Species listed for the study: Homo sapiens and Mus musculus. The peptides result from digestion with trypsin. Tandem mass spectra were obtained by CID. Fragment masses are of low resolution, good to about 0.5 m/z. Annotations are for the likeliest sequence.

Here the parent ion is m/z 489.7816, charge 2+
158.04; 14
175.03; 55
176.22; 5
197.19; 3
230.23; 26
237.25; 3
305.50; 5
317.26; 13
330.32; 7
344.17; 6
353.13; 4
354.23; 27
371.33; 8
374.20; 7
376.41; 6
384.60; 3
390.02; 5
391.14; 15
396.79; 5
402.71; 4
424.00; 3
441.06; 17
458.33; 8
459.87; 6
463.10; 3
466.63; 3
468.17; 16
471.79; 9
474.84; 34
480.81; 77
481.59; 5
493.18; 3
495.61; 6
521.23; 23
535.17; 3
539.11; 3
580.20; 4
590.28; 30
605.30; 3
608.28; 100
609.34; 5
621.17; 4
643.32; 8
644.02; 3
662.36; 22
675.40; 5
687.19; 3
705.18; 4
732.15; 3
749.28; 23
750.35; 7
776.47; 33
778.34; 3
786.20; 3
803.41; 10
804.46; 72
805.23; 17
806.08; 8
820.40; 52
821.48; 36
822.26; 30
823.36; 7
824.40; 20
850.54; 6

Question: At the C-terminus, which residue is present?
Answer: Arginine (R)

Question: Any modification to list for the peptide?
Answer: Yes; a TMT 6/10/11-plex tag on the N-terminus.

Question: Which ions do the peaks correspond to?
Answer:
y1-NH3+ 158.04
y1+ 175.03
b1+ 317.26
y3-NH3+ 354.23
y3+ 371.33
b2+ 374.20
y4+ 458.33
p-H2O++ 480.81
a3+ 493.18
b3+ 521.23
b4-H2O+ 590.28
y5+ 605.30
b4+ 608.28
b4+ isotope 609.34
y6+ 662.36
b6+ 804.46

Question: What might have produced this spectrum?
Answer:
  [TMT6plex]-SGFSPVR, 99%

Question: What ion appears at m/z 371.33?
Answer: The annotation at m/z 371.33 is y3+, which stands for the last 3 residues (PVR), charge 1+.